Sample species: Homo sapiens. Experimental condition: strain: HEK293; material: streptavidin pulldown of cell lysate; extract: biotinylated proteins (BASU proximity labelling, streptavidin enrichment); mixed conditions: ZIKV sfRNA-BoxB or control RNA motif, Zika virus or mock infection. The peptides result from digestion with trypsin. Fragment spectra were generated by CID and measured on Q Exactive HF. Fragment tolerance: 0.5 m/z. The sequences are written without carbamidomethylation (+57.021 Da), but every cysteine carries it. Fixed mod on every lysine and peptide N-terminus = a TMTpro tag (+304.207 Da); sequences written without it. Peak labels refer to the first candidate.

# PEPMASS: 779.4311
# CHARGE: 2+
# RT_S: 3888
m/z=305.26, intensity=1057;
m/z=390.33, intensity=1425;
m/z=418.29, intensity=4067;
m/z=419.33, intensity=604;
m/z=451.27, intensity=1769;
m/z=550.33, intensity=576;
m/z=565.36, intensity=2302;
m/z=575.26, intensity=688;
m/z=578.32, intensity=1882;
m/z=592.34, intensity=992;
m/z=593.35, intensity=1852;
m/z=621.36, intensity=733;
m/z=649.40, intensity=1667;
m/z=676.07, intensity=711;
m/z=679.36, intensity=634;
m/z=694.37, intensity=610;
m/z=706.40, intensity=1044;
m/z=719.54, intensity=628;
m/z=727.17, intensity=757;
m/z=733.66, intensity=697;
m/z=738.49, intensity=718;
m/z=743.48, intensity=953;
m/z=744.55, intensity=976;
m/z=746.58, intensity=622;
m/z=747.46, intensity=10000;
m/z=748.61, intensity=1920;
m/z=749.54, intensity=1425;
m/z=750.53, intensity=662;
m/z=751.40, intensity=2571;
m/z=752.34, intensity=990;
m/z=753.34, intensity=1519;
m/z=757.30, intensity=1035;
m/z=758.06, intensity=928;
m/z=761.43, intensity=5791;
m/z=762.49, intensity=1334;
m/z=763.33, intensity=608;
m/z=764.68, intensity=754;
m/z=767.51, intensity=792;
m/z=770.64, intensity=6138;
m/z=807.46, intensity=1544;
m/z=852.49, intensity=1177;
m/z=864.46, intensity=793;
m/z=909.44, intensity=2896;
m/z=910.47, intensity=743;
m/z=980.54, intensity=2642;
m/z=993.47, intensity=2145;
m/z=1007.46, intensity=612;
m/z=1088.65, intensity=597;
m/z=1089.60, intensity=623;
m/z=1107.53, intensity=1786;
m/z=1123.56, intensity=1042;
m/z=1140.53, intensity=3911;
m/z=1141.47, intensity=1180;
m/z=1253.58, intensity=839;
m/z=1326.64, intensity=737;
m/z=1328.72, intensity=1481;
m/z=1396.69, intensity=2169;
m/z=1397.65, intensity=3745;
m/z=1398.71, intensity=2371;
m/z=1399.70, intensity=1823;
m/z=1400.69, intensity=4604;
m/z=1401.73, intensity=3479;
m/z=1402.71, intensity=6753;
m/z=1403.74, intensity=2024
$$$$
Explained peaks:
y1 +K	451.27
y2 +N	565.36
y3 +E	694.37
y4 +G	751.40
y5 +T	852.49
y6 +G	909.44
y7 +A	980.54
y8 +C	1140.53
b1 +L	418.29
b2 +C	578.32
b3 +A	649.40
b4 +G	706.40
b5 +T	807.46
b6 +G	864.46
b7 +E	993.47
b8 +N	1107.53
y8-NH3	1123.56
b8-H2O	1089.60
a1	390.33
a2	550.33
a3	621.36
parent-H2O++	770.64
b1 isotope	419.33
y4 isotope	752.34
y6 isotope	910.47
y8 isotope	1141.47
Top hit: LCAGTGENK 99%
Modified residues: only the fixed ones
Mass error: -0.1 ppm
Explained intensity: 40%
Backbone bonds with an ion: 8 of 8
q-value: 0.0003
Source protein: Lactotransferrin (LTF, P02788)
Protein positions: 191-199
Species: Homo sapiens
Stretches of unproven order: none